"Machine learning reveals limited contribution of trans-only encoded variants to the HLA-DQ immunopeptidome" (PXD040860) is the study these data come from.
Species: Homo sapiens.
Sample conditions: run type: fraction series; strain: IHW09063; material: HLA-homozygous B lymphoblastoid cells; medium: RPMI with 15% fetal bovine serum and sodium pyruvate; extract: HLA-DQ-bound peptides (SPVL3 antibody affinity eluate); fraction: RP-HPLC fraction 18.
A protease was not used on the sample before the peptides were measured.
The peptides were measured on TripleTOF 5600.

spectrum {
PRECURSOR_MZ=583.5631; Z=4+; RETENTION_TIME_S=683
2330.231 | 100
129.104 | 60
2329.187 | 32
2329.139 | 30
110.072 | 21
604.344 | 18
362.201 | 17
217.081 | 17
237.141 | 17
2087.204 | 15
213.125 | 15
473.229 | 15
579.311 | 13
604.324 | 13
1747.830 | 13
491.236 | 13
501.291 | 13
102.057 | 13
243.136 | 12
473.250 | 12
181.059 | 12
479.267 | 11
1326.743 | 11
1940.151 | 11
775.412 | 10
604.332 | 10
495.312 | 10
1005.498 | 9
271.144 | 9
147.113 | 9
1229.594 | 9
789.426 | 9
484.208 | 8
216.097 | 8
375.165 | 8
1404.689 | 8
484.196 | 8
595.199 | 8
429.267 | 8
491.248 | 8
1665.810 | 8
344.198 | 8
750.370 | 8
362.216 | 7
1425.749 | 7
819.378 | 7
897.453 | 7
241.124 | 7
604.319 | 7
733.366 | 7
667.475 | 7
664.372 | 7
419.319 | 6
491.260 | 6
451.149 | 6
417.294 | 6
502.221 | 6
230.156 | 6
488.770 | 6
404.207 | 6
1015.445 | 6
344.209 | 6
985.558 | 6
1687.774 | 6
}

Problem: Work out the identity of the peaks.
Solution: 102.057 [imm E], 110.072 [imm H], 129.104 [y1-18], 147.113 [y1], 217.081 [a2], 230.156 [y2-18], 344.198 [y3-18], 362.201 [y3], 473.229 [y4-18], 484.208 [b4-18], 491.248 [y4], 502.221 [b4], 579.311 [parent-17(4+)], 604.332 [y5], 733.366 [y6], 1005.498 [b8], 1326.743 [y11], 1425.749 [y12], 2087.204 [y17]

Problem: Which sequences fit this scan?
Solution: DEKELYKVHLKNTEIENTK
Probability correct: 99%

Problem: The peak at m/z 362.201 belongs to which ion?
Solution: m/z 362.201 represents y3, namely the last 3 residues (NTK), charge 1+.

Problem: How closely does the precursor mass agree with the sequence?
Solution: Error in ppm: +4.9 (calculated m/z 583.5602).

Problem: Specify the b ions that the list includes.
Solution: b4 and b8.

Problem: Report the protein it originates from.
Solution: Tax1-binding protein 1 (TAX1BP1, Q86VP1), residues 278 to 296.